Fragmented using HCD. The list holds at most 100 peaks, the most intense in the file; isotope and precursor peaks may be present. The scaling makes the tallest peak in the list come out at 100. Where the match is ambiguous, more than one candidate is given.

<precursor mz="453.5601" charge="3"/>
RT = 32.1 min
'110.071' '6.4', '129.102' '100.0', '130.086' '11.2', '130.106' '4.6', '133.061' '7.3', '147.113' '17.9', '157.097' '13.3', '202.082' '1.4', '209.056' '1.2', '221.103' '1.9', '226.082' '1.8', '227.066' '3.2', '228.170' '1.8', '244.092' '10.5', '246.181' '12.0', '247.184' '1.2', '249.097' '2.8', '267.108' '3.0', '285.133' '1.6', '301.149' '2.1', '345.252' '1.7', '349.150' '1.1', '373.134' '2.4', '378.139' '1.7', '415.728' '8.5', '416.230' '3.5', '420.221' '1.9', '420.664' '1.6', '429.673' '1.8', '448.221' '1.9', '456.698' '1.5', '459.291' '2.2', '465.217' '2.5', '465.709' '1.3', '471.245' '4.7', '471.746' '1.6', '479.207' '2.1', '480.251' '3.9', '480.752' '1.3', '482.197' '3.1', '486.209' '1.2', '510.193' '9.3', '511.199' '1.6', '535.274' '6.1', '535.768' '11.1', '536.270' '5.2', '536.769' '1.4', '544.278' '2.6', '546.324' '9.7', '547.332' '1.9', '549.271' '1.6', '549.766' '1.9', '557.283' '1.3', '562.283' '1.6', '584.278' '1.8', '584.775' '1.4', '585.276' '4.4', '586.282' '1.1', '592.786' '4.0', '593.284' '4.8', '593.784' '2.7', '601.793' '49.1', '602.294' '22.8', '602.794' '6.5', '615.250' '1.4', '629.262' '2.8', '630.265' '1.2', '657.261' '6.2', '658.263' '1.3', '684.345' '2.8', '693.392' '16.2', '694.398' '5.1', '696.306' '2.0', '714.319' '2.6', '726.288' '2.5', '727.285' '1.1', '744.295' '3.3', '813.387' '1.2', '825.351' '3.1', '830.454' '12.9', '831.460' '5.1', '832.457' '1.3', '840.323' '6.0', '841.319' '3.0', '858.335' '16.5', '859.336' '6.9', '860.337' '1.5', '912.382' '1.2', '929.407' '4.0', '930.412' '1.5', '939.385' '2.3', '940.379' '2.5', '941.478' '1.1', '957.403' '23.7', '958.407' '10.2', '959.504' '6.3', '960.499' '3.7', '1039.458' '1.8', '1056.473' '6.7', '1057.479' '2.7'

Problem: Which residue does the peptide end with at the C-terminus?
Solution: Lysine, i.e. K.

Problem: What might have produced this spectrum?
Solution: GVDQEHFSNVVK
Certainty: 99%

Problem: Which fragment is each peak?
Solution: 129.102 is a2, 601.793 is y10^2, 602.294 is y10^2 M+1, 147.113 is y1, 693.392 is y6, 157.097 is b2, 830.454 is y7, 246.181 is y2, 130.086 is y1-NH3, 535.768 is y9-NH3^2, 244.092 is DQ internal, 546.324 is y5, 510.193 is DQEH internal, 415.728 is y7^2, 602.794 is y10^2 M+2, 110.071 is imm(H), 535.274 is y9-H2O^2, 536.270 is y9-NH3^2 M+1, 694.398 is y6 M+1, 831.460 is y7 M+1, 593.284 is y10-NH3^2, 471.245 is y8-H2O^2, 130.106 is a2 M+1, 592.786 is y10-H2O^2, 480.251 is y8^2, 416.230 is y7^2 M+1, 267.108 is EH internal, 249.097 is EH-H2O internal, 593.784 is y10-NH3^2 M+1, 544.278 is y9^2, 373.134 is DQE internal, 459.291 is y4, 301.149 is SNV internal, 448.221 is FSNV internal, 547.332 is y5 M+1, 228.170 is y2-H2O, 345.252 is y3, 285.133 is HF internal, 511.199 is DQEH internal M+1, 471.746 is y8-H2O^2 M+1, 202.082 is SN internal, 536.769 is y9-NH3^2 M+2, 480.752 is y8^2 M+1, 832.457 is y7 M+2, 247.184 is y2 M+1, 486.209 is HFSN internal, 941.478 is y8-H2O, 349.150 is FSN internal